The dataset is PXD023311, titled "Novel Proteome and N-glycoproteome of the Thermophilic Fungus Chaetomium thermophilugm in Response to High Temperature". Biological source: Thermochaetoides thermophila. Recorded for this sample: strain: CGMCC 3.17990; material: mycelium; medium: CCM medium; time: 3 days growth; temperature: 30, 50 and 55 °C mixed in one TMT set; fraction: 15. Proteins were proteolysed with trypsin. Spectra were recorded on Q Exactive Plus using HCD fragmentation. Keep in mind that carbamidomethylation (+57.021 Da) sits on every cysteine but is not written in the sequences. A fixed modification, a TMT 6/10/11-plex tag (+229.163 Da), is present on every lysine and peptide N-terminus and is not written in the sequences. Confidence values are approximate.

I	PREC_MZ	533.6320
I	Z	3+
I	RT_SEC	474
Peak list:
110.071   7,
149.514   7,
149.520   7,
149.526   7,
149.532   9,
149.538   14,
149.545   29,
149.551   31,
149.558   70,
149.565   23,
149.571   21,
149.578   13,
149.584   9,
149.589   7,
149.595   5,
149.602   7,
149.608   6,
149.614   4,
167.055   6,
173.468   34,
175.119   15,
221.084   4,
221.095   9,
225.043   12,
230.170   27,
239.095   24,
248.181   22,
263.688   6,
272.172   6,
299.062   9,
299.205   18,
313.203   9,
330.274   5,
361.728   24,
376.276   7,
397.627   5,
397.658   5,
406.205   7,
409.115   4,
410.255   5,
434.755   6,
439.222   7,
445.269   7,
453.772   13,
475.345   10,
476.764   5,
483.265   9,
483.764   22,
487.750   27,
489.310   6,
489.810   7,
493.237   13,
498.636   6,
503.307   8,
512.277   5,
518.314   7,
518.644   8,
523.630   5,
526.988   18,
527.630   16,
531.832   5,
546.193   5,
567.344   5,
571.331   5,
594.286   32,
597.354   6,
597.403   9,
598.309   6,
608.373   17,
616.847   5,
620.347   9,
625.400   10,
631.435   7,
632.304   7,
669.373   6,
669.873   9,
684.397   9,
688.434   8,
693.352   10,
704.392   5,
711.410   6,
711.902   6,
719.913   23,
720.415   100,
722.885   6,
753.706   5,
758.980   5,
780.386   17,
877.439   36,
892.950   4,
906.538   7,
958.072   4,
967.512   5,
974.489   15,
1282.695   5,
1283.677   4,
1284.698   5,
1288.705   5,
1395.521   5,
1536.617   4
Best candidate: RPAAPPSVTSGSSR, high
Mods: only the fixed ones | Elemental formula: C64[13C]4H116N21[15N]O22 | Monoisotopic mass: 1597.8739 Da | Mass error: +0.2 ppm | Backbone bonds with an ion: 9 of 13 | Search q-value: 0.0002 | Source protein: PB1 domain-containing protein (CTHT_0071400, G0SFM7) | Protein's organism: Chaetomium thermophilum
Fragment matches: 175.119 is y(1); 230.170 is intact tag; 313.203 is b(4)^2; 361.728 is b(5)^2; 406.205 is y(4); 410.255 is b(6)^2; 439.222 is y(9)^2; 453.772 is b(7)^2; 487.750 is y(10)^2; 493.237 is y(5); 503.307 is b(8)^2; 527.630 is p-H2O^3; 594.286 is y(6); 597.403 is a(4); 598.309 is y(13)-H2O^2; 608.373 is b(4)-NH3; 616.847 is b(11)-H2O^2; 625.400 is b(4); 669.373 is b(12)^2; 669.873 is b(12)^2 isotope; 693.352 is y(7); 780.386 is y(8); 877.439 is y(9); 906.538 is b(7); 974.489 is y(10)